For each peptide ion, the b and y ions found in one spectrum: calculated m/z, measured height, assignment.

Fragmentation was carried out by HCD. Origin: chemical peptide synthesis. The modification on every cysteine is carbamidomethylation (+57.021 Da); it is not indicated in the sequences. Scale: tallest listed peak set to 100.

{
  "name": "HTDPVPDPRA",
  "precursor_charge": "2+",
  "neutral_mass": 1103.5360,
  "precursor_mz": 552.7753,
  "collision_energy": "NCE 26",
  "mz": [343.209, 762.342, 751.410, 354.141, 239.114, 866.437, 550.262, 967.484, 555.289],
  "rel": [100, 67, 15, 13, 9, 7, 5, 4, 1],
  "assignment": ["y3", "b7", "y7", "b3", "b2", "y8", "b5", "y9", "y5"]
}

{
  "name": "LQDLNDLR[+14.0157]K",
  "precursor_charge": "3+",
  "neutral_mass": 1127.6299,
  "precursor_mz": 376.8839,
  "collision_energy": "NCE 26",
  "mz": [444.251, 659.383, 430.314, 386.737, 508.280, 545.341, 330.195, 772.468, 357.177, 242.150, 317.230, 215.660, 887.495, 147.113, 273.174, 470.261],
  "rel": [100, 74, 60, 49, 41, 40, 31, 23, 17, 15, 12, 11, 9, 6, 3, 1],
  "assignment": ["y7++", "y5", "y3", "y6++", "y8++", "y4", "y5++", "y6", "b3", "b2", "y2", "y3++", "y7", "y1", "y4++", "b4"]
}

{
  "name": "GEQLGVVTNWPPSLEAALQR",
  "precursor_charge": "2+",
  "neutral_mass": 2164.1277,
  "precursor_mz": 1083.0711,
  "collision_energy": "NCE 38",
  "mz": [1081.600, 315.130, 558.336, 984.547, 1267.679, 1482.770, 187.071, 175.119, 1381.722, 584.304, 1581.838, 485.235, 541.304, 487.299, 887.495, 303.178, 416.262, 687.378, 428.214, 683.372, 800.462],
  "rel": [100, 20, 16, 16, 14, 13, 10, 8, 8, 7, 7, 6, 6, 5, 5, 4, 4, 4, 3, 3, 3],
  "assignment": ["y10", "b3", "y5", "y9", "y11", "y13", "b2", "y1", "y12", "b6", "y14", "b5", "y10++", "y4", "y8", "y2", "y3", "y6", "b4", "b7", "y7"]
}

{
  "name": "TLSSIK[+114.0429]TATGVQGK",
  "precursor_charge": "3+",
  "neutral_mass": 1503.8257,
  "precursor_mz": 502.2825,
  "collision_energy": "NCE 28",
  "mz": [645.854, 589.330, 215.139, 761.415, 488.283, 660.367, 558.822, 204.134, 332.193, 1003.553, 702.396, 602.338, 147.113, 302.171, 431.261, 744.425, 295.169, 389.203, 845.473, 372.716, 587.327, 458.759],
  "rel": [100, 91, 77, 75, 50, 46, 32, 23, 23, 17, 15, 14, 13, 8, 8, 7, 5, 3, 3, 2, 2, 1],
  "assignment": ["y12++", "y6", "b2", "y8", "y5", "y7", "y10++", "y2", "y3", "y9", "y13++", "y11++", "y1", "b3", "y4", "b6", "y6++", "b4", "b7", "b6++", "b11++", "b8++"]
}

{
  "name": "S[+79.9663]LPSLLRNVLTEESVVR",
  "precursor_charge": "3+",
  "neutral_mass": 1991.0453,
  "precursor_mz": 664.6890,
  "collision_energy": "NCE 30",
  "mz": [856.489, 819.421, 807.962, 589.330, 707.904, 718.373, 932.505, 764.446, 460.288, 175.119, 410.214, 1060.555, 274.187, 281.090, 651.362, 1173.639],
  "rel": [100, 39, 27, 14, 14, 14, 13, 12, 11, 4, 4, 4, 3, 3, 3, 3],
  "assignment": ["y15++", "y7", "y14++", "y5", "y12++", "y6", "y8", "y13++", "y4", "y1", "y7++", "b9", "y2", "b2", "y11++", "b10"]
}

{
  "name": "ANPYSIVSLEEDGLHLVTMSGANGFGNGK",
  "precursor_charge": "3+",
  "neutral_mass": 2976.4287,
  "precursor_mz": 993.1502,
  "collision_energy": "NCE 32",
  "mz": [1117.031, 1140.510, 1166.566, 186.087, 1266.624, 1239.579, 908.422, 375.199, 821.390, 579.289, 1016.973, 1073.515, 745.388, 1039.463, 1352.663, 693.331, 1348.155, 522.267, 1223.108, 1489.722, 283.140, 952.452, 533.235, 318.177, 830.417, 204.134, 764.369, 1387.658, 1659.827, 446.203, 147.113],
  "rel": [100, 99, 77, 70, 67, 62, 50, 48, 48, 45, 36, 36, 35, 33, 32, 28, 28, 24, 24, 22, 21, 21, 17, 16, 16, 13, 13, 13, 13, 11, 10],
  "assignment": ["y22++", "y12", "y23++", "b2", "y25++", "y13", "y10", "y4", "y9", "y6", "y20++", "y21++", "b7", "y11", "y14", "y7", "y26++", "y5", "y24++", "y15", "b3", "y19++", "b5", "y3", "y17++", "y2", "y8", "b27++", "y17", "b4", "y1"]
}